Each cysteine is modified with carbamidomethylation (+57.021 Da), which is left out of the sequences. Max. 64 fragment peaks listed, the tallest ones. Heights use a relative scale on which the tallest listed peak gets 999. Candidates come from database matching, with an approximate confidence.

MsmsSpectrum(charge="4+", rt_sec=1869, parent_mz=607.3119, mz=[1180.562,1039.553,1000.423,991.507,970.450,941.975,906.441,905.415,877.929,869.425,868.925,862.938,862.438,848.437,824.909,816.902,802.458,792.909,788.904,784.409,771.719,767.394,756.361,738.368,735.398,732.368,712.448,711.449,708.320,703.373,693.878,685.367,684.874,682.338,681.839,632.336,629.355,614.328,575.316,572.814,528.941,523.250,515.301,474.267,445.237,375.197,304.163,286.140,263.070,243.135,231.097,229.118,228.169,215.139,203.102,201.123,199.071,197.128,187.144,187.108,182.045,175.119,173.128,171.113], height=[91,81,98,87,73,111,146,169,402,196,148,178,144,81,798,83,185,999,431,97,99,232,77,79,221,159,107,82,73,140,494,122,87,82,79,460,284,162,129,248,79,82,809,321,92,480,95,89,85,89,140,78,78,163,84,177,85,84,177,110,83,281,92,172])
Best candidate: ITTEVKPFRPYEDFAGTVAER - 0.99
Chemical formula: C110H168N28O34
Calculated monoisotopic mass: 2425.2278 Da
Precursor mass error: -3.8 ppm
Intensity explained: 37%
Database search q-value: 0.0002
Measured neutral mass: 2425.218 Da
Stretches of unproven order: T3-E4, P7-D13
Peak labels: 375.197 (y3), 632.336 (y6), 788.904 (b13^2+), 877.929 (y15^2+), 474.267 (y4), 175.119 (y1), 869.425 (y15-H2O^2+ M+1), 862.938 (b14^2+ M+1), 187.144 (a2), 215.139 (b2), 614.328 (y6-H2O), 868.925 (y15-H2O^2+), 862.438 (b14^2+), 703.373 (y7), 575.316 (y5), 685.367 (y7-H2O), 941.975 (y16^2+), 771.719 (y20^3+), 304.163 (y2), 991.507 (y17^2+), 197.128 (b2-H2O)

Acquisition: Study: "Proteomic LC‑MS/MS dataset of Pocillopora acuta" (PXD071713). The analysed material came from Pocillopora acuta. Conditions of this sample: material: whole larvae (pool of 10); time: stage 4 settler. Proteolysis was carried out with trypsin. Spectra from Q Exactive HF, fragmentation method HCD.